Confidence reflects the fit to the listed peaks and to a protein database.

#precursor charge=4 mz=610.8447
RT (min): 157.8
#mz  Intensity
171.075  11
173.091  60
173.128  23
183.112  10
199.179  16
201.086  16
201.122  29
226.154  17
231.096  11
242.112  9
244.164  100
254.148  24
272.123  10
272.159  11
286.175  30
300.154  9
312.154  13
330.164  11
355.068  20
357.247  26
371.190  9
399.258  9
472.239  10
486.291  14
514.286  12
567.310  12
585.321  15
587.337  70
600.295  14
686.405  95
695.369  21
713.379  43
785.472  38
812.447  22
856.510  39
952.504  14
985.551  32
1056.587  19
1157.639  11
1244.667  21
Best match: TALLDAAGVASLLSTAEAVVTEIPK
Est. probability: 0.99
Calculated monoisotopic mass: 2439.3472 Da | Precursor mass error: +1.0 ppm | Intensity explained: 92% | Backbone bonds with an ion: 18 of 24 | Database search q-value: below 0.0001 | Neutral mass: 2439.350 Da | Residues the ladder does not order: T1-A2, A7-G8, A10-L13, P24-K25
Fragment annotation: y2 at 244.16 | y6 at 686.41 | y5 at 587.34 | b2 at 173.09 | b8 at 713.38 | y8 at 856.51 | y7 at 785.47 | y9 at 985.55 | b3 at 286.18 | SL internal at 201.12 | y3 at 357.25 | ASL-18 internal at 254.15 | SL-28 internal at 173.13 | b9 at 812.45 | y12 at 1244.67 | b8-18 at 695.37 | y10 at 1056.59 | y2-18 at 226.15 | AE internal at 201.09 | b6 at 585.32 | y4 at 486.29 | b11-18 at 952.50 | VTE-18 internal at 312.15 | b5 at 514.29 | b6-18 at 567.31 | ASL internal at 272.16 | TE internal at 231.10 | VTE internal at 330.16 | y11 at 1157.64 | AEA internal at 272.12 | SL-18 internal at 183.11 | LDA internal at 300.15 | b4 at 399.26 | LDAA internal at 371.19

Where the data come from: Material from Sparus aurata was analysed. Sample conditions: material: skin mucus; treatment: hypoxia. For digestion, trypsin was used. The mass spectrometer was Q Exactive.